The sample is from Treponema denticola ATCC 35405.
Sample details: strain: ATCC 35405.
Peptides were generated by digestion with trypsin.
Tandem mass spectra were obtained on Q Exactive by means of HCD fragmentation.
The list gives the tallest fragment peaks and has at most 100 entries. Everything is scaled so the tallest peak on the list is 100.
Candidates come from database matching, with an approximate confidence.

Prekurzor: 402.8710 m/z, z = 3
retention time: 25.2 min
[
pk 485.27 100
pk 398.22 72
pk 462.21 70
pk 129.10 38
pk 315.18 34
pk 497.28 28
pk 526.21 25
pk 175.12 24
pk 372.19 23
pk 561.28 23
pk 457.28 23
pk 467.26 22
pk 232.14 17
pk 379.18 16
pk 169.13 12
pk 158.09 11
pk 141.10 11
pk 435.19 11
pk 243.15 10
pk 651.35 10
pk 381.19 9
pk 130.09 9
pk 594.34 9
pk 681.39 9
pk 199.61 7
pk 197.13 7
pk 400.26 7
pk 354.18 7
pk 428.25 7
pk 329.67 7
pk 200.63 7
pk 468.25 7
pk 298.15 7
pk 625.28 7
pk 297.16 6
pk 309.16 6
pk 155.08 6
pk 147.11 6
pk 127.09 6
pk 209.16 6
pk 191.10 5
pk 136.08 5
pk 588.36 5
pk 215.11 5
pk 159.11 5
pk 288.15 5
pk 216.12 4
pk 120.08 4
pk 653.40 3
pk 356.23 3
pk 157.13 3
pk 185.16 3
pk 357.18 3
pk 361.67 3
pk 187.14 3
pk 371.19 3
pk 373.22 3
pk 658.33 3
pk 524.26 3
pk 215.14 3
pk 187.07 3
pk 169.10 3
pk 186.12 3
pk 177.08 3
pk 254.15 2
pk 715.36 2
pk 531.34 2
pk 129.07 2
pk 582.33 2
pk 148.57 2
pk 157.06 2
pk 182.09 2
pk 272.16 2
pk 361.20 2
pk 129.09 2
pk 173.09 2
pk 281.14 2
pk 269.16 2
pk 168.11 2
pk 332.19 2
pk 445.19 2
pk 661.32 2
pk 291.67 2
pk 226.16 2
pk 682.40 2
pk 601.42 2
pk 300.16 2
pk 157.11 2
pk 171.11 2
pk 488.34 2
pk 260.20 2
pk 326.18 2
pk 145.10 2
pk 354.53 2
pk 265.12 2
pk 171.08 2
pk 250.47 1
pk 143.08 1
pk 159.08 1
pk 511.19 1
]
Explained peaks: y1 +R at 175.12, y2 +G at 232.14, y3 +M(ox) at 379.18, y4 +M(ox) at 526.21, y5 +V at 625.28, y6^2 +P at 361.67, y8^3 +IG at 298.15, b2 +KG at 186.12, b4 +EI at 428.25, b5 +G at 485.27, b6 +P at 582.33, b6^2 at 291.67, b7 +V at 681.39, y1-H2O at 157.11, y1-NH3 at 158.09, y2-NH3 at 215.11, y3-CH4SO at 315.18, y4-CH4SO at 462.21, y5-CH4SO at 561.28, y6-CH4SO at 658.33, y6-CH4SO^2 at 329.67, y7-CH4SO at 715.36, b2-H2O at 168.11, b2-NH3 at 169.10, b3-H2O at 297.16, b5-H2O at 467.26, b7-H2O^2 at 332.19, a4 at 400.26, a5 at 457.28, a7 at 653.40, int(GPV) at 254.15, int(GEI) at 300.16, int(GEIG) at 357.18
Match: KGEIGPVM(ox)M(ox)GR
Estimated probability: 0.99
PTMs: oxidation on M8 and oxidation on M9 | Precursor mass error: +1.2 ppm | Intensity explained: 52% | Cleavages seen: 9 of 10 | Measured neutral mass: 1205.591 Da | Residues whose order the peaks leave open: K1-G2